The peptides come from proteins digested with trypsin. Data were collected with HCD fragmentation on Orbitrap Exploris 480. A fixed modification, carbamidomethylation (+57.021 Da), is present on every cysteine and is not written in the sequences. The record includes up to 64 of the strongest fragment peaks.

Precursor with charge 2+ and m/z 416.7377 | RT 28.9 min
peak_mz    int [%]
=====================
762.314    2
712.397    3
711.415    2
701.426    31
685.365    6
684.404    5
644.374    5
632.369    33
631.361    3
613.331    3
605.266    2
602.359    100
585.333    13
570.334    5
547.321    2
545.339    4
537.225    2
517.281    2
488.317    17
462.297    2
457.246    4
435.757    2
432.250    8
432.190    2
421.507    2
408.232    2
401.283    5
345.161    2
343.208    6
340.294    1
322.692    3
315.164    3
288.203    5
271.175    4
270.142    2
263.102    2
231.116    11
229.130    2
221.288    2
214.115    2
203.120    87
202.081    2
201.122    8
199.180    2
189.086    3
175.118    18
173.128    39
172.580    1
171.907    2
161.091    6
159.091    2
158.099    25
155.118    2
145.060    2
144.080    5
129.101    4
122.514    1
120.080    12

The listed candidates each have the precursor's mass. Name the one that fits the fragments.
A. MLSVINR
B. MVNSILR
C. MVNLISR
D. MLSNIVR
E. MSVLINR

Choice B, MVNSILR. The number of matched b and y ions is 2 for A, 9 for B, 6 for C, 2 for D and 2 for E.

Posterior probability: 99%
Assignments: {"y1": 175.118, "y2": 288.203, "y3": 401.283, "y4": 488.317, "y5": 602.359, "y6": 701.426, "b2": 231.116, "b3": 345.161, "b4": 432.190, "y2-NH3": 271.175, "y5-NH3": 585.333, "y6-NH3": 684.404, "a2": 203.120, "precursor-NH3++": 408.232, "internal SI-CO": 173.128, "internal SI": 201.122, "internal NS": 202.081, "internal NSI": 315.164}